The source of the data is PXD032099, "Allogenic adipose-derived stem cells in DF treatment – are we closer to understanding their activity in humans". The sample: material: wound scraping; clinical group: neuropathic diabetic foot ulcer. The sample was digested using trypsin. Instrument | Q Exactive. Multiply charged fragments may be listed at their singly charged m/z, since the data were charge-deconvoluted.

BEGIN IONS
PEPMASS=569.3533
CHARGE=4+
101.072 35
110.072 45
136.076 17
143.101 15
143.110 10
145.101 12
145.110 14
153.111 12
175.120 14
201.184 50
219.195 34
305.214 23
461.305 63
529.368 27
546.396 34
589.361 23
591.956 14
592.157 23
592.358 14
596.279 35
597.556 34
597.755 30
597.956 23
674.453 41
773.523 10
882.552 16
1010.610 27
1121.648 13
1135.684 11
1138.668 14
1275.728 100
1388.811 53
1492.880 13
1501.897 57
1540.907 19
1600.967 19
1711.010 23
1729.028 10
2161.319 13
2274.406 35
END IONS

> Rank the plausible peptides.
1. LK[+304.2054]QVLLHQQAK[+304.2054]FGR [99%]

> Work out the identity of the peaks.
y(1) (175.120) | y(5) (882.552) | y(6) (1010.610) | y(7) (1138.668) | y(8) (1275.728) | y(9) (1388.811) | y(10) (1501.897) | y(11) (1600.967) | y(12) (1729.028) | y(13) (2161.319) | b(2) (546.396) | b(3) (674.453) | b(4) (773.523) | y(7)-NH3 (1121.648) | b(2)-NH3 (529.368) | prec (2274.406) | immonium Q (101.072) | immonium H (110.072) | whole tag (305.214)

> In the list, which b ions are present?
b2, b3 and b4.

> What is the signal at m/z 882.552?
m/z 882.552, ion y(5), the last 5 residues (AKFGR), charge 1+.